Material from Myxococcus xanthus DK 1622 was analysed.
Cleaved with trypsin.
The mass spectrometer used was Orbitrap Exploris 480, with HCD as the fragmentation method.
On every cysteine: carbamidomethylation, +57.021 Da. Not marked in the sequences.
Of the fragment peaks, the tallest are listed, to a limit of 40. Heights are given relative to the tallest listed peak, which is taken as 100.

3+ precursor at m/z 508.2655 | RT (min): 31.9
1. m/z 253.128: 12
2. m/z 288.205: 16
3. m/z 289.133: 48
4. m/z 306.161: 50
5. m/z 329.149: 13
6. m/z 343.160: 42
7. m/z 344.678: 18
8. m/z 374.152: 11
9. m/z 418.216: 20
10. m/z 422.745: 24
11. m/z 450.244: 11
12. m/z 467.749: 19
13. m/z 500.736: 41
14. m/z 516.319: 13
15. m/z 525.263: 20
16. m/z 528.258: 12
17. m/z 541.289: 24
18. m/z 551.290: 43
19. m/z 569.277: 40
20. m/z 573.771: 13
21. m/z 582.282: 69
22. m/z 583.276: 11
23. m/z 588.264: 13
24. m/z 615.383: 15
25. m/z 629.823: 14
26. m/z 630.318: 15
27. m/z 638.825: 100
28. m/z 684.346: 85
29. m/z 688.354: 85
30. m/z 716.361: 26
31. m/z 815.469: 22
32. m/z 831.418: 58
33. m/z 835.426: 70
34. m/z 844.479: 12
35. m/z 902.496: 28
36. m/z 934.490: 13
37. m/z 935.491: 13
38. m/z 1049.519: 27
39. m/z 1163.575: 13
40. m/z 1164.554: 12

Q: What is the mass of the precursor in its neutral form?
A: 1521.775 Da, calculated as (m/z − 1.00728) × 3.

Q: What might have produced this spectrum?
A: FVINDVFHTFQR - near certain, 99%

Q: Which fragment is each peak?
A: 450.244 is y3; 551.290 is y4; 344.678 is y5++; 418.216 is y6++; 934.490 is y7; 467.749 is y7++; 1049.519 is y8; 525.263 is y8++; 1163.575 is y9; 582.282 is y9++; 638.825 is y10++; 688.354 is b6; 835.426 is b7; 573.771 is y9-NH3++; 629.823 is y10-H2O++; 630.318 is y10-NH3++; 343.160 is internal IND; 935.491 is y7 isotope

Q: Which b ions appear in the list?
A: b6 and b7.